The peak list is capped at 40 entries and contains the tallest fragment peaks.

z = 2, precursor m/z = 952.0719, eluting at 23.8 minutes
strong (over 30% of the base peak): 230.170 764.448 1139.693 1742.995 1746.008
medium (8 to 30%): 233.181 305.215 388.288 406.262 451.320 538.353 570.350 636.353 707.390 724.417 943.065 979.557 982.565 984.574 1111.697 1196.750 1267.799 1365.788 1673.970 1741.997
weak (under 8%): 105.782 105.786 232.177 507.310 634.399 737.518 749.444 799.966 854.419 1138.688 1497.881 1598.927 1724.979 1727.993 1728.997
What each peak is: 451.32 (y1); 538.35 (y2); 764.45 (y4); 1196.75 (y5); 1267.80 (y6); 634.40 (y6^2); 1497.88 (y8); 749.44 (y8^2); 406.26 (b1); 507.31 (b2); 636.35 (b3); 707.39 (b4); 1139.69 (b5); 570.35 (b5^2); 1365.79 (b7); 1111.70 (a5); 943.07 (precursor-H2O^2); 305.22 (cleaved tag)
Candidate: (tmtpro)-TTEAK(tmtpro)PESK(tmtpro) (99%)
Chemical formula: C65[13C]21H146N14[15N]6O26
Monoisotopic mass: 1902.1244 Da
Precursor error: +2.6 ppm
Intensity explained: 55%
Protein's organism: Homo sapiens
Measured neutral mass: 1902.129 Da
Residues the ladder does not order: P6-E7

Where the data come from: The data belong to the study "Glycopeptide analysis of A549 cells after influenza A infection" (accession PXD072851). Sample details: organism: Homo sapiens; influenza A virus; strain: A549; material: cells; fraction: F13. Digestion: trypsin. The experiment used HCD for fragmentation.